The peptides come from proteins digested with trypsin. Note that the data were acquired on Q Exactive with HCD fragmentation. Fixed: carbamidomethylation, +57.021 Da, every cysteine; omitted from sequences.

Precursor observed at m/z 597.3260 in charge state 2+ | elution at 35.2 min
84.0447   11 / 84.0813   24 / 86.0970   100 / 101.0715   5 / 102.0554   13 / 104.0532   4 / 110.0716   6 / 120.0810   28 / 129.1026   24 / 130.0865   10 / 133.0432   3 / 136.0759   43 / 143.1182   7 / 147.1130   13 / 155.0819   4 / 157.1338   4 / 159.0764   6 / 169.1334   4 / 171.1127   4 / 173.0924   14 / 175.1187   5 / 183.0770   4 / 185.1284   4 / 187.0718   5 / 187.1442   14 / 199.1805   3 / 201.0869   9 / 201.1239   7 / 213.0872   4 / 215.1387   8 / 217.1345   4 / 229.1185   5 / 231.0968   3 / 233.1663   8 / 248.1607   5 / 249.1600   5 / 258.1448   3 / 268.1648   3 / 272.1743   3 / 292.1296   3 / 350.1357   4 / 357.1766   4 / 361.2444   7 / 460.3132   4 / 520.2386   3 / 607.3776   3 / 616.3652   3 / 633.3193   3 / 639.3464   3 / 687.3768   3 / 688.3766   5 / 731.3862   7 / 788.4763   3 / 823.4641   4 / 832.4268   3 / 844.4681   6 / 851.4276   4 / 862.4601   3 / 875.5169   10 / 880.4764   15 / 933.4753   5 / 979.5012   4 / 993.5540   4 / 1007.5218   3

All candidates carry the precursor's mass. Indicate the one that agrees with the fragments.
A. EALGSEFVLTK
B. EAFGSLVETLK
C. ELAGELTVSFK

Which one? A, EALGSEFVLTK.

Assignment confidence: very strong, 99%
Fragment matches: 84.04: imm. E-H2O | 84.08: imm. K-NH3 | 86.10: imm. L/I | 102.06: a1+ | 120.08: imm. F | 129.10: y1-H2O+ | 130.09: y1-NH3+ | 143.12: int LG-CO | 147.11: y1+ | 157.13: int AL-CO | 171.11: int LG | 173.09: a2+ | 183.08: b2-H2O+ | 185.13: int AL | 187.14: int LT-CO | 201.09: b2+ | 215.14: int LT | 248.16: y2+ | 258.14: int LGS | 361.24: y3+ | 460.31: y4+ | 607.38: y5+ | 862.46: y8-H2O+ | 880.48: y8+ | 993.55: y9+